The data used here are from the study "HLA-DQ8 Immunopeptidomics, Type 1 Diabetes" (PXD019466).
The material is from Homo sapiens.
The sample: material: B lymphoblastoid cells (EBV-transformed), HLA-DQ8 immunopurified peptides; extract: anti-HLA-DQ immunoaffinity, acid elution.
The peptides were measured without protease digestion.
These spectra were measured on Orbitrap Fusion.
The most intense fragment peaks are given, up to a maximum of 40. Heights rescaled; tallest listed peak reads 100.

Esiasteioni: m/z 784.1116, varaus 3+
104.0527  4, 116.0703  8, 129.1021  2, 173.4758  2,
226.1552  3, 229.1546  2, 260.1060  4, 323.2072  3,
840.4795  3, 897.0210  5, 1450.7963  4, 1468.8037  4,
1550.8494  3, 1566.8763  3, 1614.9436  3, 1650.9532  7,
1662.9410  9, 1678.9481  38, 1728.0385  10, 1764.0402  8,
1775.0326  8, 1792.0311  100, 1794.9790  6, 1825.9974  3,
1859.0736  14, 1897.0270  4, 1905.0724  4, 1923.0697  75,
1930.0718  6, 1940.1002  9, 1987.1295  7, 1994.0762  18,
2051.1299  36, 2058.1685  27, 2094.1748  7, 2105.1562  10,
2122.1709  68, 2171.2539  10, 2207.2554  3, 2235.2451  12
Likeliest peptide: KPPKPVSKMRM[Oxidation]ATPLLMQALP
Est. probability: 45%
Other possibilities: KPPKPVSKM[Oxidation]RMATPLLMQALP 40%
Too few site-determining ions to place the modification firmly.
Protein: HLA class II histocompatibility antigen gamma chain (CD74, P04233) | Protein positions: 99-119 | Protein's organism: Homo sapiens | Precursor neutral mass: 2349.313 Da
Identified fragments (best match): {"116.0703": "y1", "229.1546": "y2", "226.1552": "b2", "323.2072": "b3", "1468.8037": "b13", "1678.9481": "b15", "1792.0311": "b16", "1923.0697": "b17", "2051.1299": "b18", "2122.1709": "b19", "2235.2451": "b20", "1450.7963": "b13-H2O", "1614.9436": "b15-CH4SO", "1728.0385": "b16-CH4SO", "1859.0736": "b17-CH4SO", "1905.0724": "b17-H2O", "1987.1295": "b18-CH4SO", "2058.1685": "b19-CH4SO", "2105.1562": "b19-NH3", "2171.2539": "b20-CH4SO", "1650.9532": "a15", "1764.0402": "a16", "2094.1748": "a19", "2207.2554": "a20", "260.1060": "internal-MQ", "104.0527": "imm(M)"}